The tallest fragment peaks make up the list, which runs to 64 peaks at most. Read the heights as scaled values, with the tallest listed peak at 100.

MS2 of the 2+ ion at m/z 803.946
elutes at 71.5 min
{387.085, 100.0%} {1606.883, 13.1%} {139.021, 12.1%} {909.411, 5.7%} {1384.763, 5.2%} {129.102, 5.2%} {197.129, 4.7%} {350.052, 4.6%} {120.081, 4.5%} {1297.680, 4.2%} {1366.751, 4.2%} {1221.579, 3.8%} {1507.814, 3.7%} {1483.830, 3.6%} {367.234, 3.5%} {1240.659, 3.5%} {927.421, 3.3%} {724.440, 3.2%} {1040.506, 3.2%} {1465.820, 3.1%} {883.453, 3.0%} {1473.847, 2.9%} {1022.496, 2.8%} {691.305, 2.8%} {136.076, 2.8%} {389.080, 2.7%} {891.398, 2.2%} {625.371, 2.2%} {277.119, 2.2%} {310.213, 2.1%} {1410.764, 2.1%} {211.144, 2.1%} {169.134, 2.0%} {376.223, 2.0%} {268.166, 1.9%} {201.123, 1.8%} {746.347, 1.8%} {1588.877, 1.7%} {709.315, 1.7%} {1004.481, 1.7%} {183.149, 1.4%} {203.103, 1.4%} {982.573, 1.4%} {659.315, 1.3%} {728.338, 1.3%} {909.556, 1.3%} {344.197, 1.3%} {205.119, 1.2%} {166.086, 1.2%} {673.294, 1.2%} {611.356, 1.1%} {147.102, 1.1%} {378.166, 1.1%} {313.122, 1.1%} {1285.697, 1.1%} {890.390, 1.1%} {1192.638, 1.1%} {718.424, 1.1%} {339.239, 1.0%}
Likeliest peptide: VPLGPFLGKSFGTTVS (0.99)
Molecular formula: C76H119N17O21; Theoretical neutral mass: 1605.8766 Da; Matched intensity: 24%; Bond coverage: 8 of 15; From protein: Fumarylacetoacetase (FAH, P16930); Protein positions: 245-260; Precursor neutral mass: 1605.877 Da; Order not shown by the fragments: P5-F6, G8-K9, S10-T14, V15-S16
Assignments:
{387.085, 100.0%} [unassigned] {1606.883, 13.1%} [precursor] {139.021, 12.1%} [unassigned] {909.411, 5.7%} [unassigned] {1384.763, 5.2%} [b14-H2O] {129.102, 5.2%} [unassigned] {197.129, 4.7%} [b2] {350.052, 4.6%} [unassigned] {120.081, 4.5%} [Imm-F] {1297.680, 4.2%} [y13] {1366.751, 4.2%} [unassigned] {1221.579, 3.8%} [unassigned] {1507.814, 3.7%} [y15] {1483.830, 3.6%} [b15-H2O] {367.234, 3.5%} [b4] {1240.659, 3.5%} [y12] {927.421, 3.3%} [unassigned] {724.440, 3.2%} [b7] {1040.506, 3.2%} [unassigned] {1465.820, 3.1%} [unassigned] {883.453, 3.0%} [y9] {1473.847, 2.9%} [unassigned] {1022.496, 2.8%} [unassigned] {691.305, 2.8%} [unassigned] {136.076, 2.8%} [unassigned] {389.080, 2.7%} [unassigned] {891.398, 2.2%} [unassigned] {625.371, 2.2%} [unassigned] {277.119, 2.2%} [unassigned] {310.213, 2.1%} [b3] {1410.764, 2.1%} [y14] {211.144, 2.1%} [unassigned] {169.134, 2.0%} [a2] {376.223, 2.0%} [unassigned] {268.166, 1.9%} [unassigned] {201.123, 1.8%} [unassigned] {746.347, 1.8%} [unassigned] {1588.877, 1.7%} [unassigned] {709.315, 1.7%} [unassigned] {1004.481, 1.7%} [unassigned] {183.149, 1.4%} [unassigned] {203.103, 1.4%} [unassigned] {982.573, 1.4%} [unassigned] {659.315, 1.3%} [unassigned] {728.338, 1.3%} [unassigned] {909.556, 1.3%} [b9] {344.197, 1.3%} [unassigned] {205.119, 1.2%} [y2] {166.086, 1.2%} [unassigned] {673.294, 1.2%} [unassigned] {611.356, 1.1%} [b6] {147.102, 1.1%} [unassigned] {378.166, 1.1%} [unassigned] {313.122, 1.1%} [unassigned] {1285.697, 1.1%} [unassigned] {890.390, 1.1%} [unassigned] {1192.638, 1.1%} [unassigned] {718.424, 1.1%} [unassigned] {339.239, 1.0%} [a4]

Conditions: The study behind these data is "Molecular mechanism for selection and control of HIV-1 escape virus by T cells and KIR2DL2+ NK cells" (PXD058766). The study's record names Homo sapiens and Human immunodeficiency virus 1. Note that the peptides were measured with no protease digestion. Instrument used: Q Exactive HF.